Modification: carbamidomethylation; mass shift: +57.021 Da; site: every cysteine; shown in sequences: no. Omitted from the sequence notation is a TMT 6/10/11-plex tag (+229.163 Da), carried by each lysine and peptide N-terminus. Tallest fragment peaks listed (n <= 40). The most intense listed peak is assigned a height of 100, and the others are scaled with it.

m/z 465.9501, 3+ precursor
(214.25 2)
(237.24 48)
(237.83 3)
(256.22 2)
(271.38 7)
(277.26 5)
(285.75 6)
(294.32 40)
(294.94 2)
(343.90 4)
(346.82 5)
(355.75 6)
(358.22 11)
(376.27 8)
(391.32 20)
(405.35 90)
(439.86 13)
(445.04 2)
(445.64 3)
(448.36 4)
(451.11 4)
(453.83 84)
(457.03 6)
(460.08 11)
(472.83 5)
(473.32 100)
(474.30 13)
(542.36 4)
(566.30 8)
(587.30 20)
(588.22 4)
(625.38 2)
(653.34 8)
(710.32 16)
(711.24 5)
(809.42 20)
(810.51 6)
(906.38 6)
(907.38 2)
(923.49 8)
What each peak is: [(376.27, "y(1)"), (473.32, "y(2)"), (237.24, "y(2)++"), (587.30, "y(3)"), (294.32, "y(3)++"), (343.90, "y(4)++"), (358.22, "b(1)"), (653.34, "b(4)"), (710.32, "b(5)"), (355.75, "b(5)++"), (809.42, "b(6)"), (405.35, "b(6)++"), (923.49, "b(7)"), (460.08, "precursor-H2O+++"), (474.30, "y(2) M+1"), (588.22, "y(3) M+1"), (711.24, "b(5) M+1"), (810.51, "b(6) M+1")]
Suggested sequence: QPPTGVNPK
Confidence: 0.99
Elemental formula: C57[13C]8H108N14[15N]2O17 | Calculated mass: 1394.8287 Da | Precursor error: -0.2 ppm | Matched intensity: 68% | Bonds covered: 6 of 8 | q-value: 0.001 | From protein: Small ribosomal subunit protein uS3c (rps3, B1X502) | Protein positions: 182-190 | Observed mass: 1394.828 Da | Residues the ladder does not order: P2-T4

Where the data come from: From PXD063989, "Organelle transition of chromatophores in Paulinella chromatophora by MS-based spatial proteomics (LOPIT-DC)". Species: Paulinella chromatophora. The sample: material: cells; channels: 10 differential centrifugation fractions plus whole cell lysate. Protein cleavage by trypsin. MS/MS on Orbitrap Fusion Lumos, fragmentation by CID. The fragment scans are low resolution (about ±0.5 m/z).